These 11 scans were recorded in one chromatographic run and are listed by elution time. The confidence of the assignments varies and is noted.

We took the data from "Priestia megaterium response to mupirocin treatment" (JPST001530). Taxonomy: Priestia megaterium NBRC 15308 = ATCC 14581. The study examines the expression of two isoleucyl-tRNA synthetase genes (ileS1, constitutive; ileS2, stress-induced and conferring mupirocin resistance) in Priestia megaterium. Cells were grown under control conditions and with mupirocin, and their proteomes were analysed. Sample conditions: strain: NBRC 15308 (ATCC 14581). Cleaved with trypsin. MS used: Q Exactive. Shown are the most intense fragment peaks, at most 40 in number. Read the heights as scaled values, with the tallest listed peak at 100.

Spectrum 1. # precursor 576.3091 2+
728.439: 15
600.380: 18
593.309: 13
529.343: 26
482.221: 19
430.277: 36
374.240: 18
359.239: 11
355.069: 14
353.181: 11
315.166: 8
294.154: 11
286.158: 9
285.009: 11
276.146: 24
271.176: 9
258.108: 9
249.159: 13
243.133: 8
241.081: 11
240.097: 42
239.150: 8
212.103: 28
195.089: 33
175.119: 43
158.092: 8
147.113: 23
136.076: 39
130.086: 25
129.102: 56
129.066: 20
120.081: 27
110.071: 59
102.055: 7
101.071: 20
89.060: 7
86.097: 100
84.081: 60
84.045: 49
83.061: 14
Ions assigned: no assignments
Ranking: unassigned
Some peaks fit a peptide that may have been co-isolated: QEIEQQKDQAVAALR [z=3] - y1 175.119, b2 258.108, y3 359.239, y4 430.277, y5 529.343, y6 600.380, y7 728.439

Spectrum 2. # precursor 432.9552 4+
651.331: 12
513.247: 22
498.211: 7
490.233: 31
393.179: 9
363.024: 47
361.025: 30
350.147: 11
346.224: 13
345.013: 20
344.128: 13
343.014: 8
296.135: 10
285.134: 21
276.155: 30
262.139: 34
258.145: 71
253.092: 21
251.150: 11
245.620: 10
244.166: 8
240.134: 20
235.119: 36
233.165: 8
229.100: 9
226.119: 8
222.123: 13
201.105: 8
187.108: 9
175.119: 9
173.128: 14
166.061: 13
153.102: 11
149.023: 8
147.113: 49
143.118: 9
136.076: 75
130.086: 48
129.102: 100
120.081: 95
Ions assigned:
- 147.113: y1
- 276.155: y2
- 651.331: y5
- 129.102: y1-H2O
- 130.086: y1-NH3
- 258.145: y2-H2O
- 350.147: internal PHD
- 513.247: internal HFLD
- 120.081: F immonium
Ranking:
  TPHDQNTFHFLDEK - 60%
  something unlisted - 40%
Probably co-isolated: ASHVCFYPMDK [z=3] - y2 262.139, b3 296.135, y3 393.179, y4 490.233, b5 498.211

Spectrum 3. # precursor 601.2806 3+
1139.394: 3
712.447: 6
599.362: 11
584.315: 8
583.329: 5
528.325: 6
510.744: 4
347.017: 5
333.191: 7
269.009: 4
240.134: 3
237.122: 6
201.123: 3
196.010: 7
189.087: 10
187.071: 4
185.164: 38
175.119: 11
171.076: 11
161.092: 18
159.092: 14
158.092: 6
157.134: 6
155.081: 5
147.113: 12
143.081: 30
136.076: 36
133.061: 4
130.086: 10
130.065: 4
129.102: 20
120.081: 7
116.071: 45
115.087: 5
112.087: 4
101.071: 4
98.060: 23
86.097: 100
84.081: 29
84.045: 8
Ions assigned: no assignments
Ranking: no peptide assigned

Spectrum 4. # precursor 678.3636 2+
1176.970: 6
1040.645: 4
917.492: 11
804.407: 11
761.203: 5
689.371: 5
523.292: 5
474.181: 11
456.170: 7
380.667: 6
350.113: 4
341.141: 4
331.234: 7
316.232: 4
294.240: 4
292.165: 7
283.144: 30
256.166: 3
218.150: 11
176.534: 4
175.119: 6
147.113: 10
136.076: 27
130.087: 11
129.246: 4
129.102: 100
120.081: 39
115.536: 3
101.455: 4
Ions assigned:
- 147.113: y1
- 218.150: y2
- 331.234: y3
- 689.371: y7
- 804.407: y8
- 917.492: y9
- 523.292: y10++
- 129.102: y1-H2O
- 130.087: y1-NH3
- 283.144: a2
- 256.166: internal AAL
- 292.165: internal YK
- 120.081: F immonium
- 136.076: Y immonium
Ranking:
  FYKIDSEAALAK - 98%
Residues the ladder does not order: F1-Y2, S6-A9

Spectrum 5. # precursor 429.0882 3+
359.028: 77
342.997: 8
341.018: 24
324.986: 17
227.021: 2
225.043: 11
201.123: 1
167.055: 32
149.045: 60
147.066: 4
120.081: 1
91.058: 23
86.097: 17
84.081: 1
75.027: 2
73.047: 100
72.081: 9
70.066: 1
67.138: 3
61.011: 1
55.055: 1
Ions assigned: no assignments
Ranking: not identified

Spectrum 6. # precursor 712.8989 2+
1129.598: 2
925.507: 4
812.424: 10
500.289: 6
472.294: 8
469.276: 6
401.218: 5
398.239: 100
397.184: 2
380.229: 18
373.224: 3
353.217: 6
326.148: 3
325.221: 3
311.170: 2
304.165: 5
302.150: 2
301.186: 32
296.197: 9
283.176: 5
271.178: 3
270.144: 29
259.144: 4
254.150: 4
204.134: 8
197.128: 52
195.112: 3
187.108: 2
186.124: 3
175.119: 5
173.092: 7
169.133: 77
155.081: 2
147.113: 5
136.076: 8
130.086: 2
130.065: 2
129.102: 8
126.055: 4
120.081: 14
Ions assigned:
- 147.113: y1
- 204.134: y2
- 301.186: y3
- 398.239: y4
- 469.276: y5
- 812.424: y9
- 925.507: y10
- 1129.598: y12
- 197.128: b2
- 296.197: b3
- 353.217: b4
- 500.289: b5
- 129.102: y1-H2O
- 130.086: y1-NH3
- 186.124: y2-H2O
- 187.108: y2-NH3
- 283.176: y3-H2O
- 380.229: y4-H2O
- 169.133: a2
- 325.221: a4
- 472.294: a5
- 155.081: internal PG
- 173.092: internal TA
- 195.112: internal PP
- 270.144: internal TAP
- 304.165: internal VGF
- 120.081: F immonium
Ranking:
  PVVGFIGGQTAPPGK - 90%
Residues the ladder does not order: P1-V2, G7-T10

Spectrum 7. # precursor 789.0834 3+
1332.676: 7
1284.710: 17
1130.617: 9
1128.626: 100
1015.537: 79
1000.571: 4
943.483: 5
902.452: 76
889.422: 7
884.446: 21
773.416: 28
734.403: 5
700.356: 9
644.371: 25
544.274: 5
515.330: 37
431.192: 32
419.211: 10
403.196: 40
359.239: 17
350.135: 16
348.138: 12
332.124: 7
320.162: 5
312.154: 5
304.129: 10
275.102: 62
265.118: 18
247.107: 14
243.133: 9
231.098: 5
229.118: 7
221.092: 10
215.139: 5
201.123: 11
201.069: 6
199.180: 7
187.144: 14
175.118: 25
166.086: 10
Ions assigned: no assignments
Ranking: no confident match

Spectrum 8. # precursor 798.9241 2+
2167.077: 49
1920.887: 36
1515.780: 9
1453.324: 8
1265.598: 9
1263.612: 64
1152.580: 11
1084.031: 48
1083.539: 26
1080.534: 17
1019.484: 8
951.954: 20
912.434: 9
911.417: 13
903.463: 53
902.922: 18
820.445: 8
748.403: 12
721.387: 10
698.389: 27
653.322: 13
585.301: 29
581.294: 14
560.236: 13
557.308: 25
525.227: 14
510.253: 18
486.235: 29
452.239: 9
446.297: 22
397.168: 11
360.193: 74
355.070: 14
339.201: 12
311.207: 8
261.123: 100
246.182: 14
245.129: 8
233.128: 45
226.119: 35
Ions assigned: no assignments
Ranking: none found

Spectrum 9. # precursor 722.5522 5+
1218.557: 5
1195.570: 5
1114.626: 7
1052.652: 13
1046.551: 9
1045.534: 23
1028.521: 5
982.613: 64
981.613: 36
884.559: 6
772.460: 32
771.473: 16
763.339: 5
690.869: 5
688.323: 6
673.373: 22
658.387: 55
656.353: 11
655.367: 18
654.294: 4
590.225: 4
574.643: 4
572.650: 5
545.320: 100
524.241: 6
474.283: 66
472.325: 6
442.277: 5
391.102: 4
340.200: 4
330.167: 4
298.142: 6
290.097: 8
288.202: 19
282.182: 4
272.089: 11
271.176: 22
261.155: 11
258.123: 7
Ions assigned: no assignments
Ranking: unknown

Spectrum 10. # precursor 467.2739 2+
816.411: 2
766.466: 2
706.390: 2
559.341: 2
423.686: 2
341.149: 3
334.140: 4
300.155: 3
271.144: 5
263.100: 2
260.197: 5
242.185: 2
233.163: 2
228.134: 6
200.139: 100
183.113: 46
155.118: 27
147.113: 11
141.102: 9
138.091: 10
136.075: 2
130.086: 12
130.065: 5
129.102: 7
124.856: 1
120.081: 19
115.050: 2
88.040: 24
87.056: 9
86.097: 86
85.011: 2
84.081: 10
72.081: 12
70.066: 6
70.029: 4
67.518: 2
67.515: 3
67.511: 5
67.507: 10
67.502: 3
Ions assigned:
- 147.113: y1
- 260.197: y2
- 559.341: y5
- 228.134: b2
- 129.102: y1-H2O
- 130.086: y1-NH3
- 242.185: y2-H2O
- 87.056: a1
- 200.139: a2
- 263.100: internal FD
- 300.155: internal DAL
- 334.140: internal FDA
- 84.081: K-NH3 immonium
- 86.097: L/I immonium
- 88.040: D immonium
- 120.081: F immonium
Ranking:
  NLFDALLK - 50%
  something unlisted - 50%

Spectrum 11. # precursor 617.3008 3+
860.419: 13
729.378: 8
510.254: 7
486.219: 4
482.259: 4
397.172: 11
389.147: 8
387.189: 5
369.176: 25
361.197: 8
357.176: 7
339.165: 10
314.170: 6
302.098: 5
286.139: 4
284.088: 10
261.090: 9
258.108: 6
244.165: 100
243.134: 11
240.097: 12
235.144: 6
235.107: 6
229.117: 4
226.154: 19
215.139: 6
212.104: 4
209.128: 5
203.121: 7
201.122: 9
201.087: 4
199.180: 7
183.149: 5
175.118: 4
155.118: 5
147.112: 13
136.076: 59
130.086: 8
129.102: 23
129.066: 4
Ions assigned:
- 147.112: y1
- 244.165: y2
- 729.378: y6
- 860.419: y7
- 302.098: b3
- 129.102: y1-H2O
- 130.086: y1-NH3
- 226.154: y2-H2O
- 284.088: b3-H2O
- 397.172: b4-H2O
- 510.254: b5-H2O
- 201.087: internal EA
- 201.122: internal DI-CO
- 215.139: internal IE-CO
- 229.117: internal DI
- 235.107: internal AY
- 240.097: internal EQ-H2O
- 243.134: internal IE
- 258.108: internal EQ
- 261.090: internal ME
- 286.139: internal GDI
- 314.170: internal IEA
- 357.176: internal QID
- 389.147: internal MEQ
- 486.219: internal EQID
- 136.076: Y immonium
Ranking:
  EGDIIEAYVMEQIDPK - 90%
Residues the ladder does not order: E1-D3, I4-V9, E11-D14